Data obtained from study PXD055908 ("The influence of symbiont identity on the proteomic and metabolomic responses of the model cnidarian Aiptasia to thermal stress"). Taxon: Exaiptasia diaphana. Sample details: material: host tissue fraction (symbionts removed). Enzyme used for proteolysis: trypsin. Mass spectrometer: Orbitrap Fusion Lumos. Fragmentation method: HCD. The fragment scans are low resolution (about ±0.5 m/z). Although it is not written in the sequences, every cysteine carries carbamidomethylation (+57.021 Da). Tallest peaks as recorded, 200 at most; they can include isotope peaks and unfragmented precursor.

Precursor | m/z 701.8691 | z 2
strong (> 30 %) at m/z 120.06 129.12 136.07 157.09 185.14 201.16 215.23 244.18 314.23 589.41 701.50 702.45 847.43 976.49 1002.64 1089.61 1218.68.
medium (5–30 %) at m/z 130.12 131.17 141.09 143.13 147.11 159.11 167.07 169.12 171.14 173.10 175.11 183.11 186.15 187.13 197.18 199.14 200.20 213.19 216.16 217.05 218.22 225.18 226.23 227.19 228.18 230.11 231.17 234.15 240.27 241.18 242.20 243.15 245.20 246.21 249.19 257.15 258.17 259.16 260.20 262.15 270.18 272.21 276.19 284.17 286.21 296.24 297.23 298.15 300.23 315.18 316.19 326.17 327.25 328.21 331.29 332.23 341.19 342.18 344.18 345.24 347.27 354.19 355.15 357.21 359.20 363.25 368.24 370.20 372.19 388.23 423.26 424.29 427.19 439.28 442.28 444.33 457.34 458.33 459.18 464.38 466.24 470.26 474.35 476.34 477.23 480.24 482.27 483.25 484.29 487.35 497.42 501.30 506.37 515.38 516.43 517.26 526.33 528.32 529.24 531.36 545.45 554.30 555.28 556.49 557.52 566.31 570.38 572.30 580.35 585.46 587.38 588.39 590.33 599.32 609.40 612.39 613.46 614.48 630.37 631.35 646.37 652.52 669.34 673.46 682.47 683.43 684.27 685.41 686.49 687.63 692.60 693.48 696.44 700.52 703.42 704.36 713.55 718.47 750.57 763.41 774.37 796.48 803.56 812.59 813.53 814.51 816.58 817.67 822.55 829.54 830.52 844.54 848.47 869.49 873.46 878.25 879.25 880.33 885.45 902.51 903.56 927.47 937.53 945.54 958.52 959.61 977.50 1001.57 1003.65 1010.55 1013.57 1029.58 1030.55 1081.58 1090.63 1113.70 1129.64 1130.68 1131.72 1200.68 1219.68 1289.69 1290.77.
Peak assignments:
147.11 y1 +K
246.21 y2 +V
347.27 y3 +T
476.34 y4 +E
589.41 y5 +L
718.47 y6 +E
847.43 y7 +E
976.49 y8 +E
1089.61 y9 +L
1218.68 y10 +E
1289.69 y11 +A
185.14 b2 +IA
314.23 b3 +E
927.47 b8
129.12 y1-H2O
296.24 b3-H2O
157.09 a2
286.21 a3
528.32 a5
477.23 y4+i
590.33 y5+i
848.47 y7+i
977.50 y8+i
1090.63 y9+i
1219.68 y10+i
1290.77 y11+i
Shortlist:
- IAELEEELETVK, probability 0.99
Mods: none
Explained intensity: 23%
Cleavages seen: 11 of 11
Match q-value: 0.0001
Protein: Dystrophin (A0A913YBN7)
Measured neutral mass: 1401.724 Da